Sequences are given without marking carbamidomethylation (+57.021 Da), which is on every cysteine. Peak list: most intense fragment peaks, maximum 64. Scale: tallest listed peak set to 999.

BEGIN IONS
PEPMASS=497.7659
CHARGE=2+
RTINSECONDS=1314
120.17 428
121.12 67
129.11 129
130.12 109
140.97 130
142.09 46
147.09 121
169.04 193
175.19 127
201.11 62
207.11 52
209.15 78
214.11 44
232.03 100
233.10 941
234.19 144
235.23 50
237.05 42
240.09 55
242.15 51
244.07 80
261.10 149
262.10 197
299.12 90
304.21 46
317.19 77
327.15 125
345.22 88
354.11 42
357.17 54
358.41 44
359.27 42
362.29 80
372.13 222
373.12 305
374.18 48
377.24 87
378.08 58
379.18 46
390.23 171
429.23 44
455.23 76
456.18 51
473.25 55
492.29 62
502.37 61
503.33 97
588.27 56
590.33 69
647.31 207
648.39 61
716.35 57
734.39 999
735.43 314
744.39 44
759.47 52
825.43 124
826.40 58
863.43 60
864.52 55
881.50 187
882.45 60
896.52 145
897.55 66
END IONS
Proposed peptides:
1. LFSGSIQDK (confidence 99%)
PTMs: none
Formula: C44H71N11O15
Error: +4.2 ppm
Matched intensity: 61%
Bonds covered: 8 of 8
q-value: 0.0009
Fragment annotation:
734.39  y7
233.10  a2
120.17  imm. F
735.43  y7 iso1
373.12  y3-NH3
372.13  y3-H2O
647.31  y6
262.10  y2
881.50  y8
390.23  y3
261.10  b2
129.11  y1-H2O
147.09  y1
503.33  y4
377.24  a4
590.33  y5
492.29  b5
648.39  y6 iso1
882.45  y8 iso1
863.43  y8-H2O
374.18  y3-NH3 iso1

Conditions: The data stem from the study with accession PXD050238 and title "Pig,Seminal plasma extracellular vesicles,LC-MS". Taxon: Sus scrofa domesticus. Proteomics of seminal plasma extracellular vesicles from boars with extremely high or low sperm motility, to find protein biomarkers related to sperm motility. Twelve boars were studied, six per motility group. Recorded for this sample: strain: Yorkshire; material: seminal plasma extracellular vesicles; extract: ultracentrifugation-isolated vesicles, urea lysis, FASP trypsin digest. Proteins were proteolysed with trypsin. The measurements used Orbitrap Fusion as the mass spectrometer and HCD for fragmentation. MS2 resolution: low (0.5 m/z tolerance).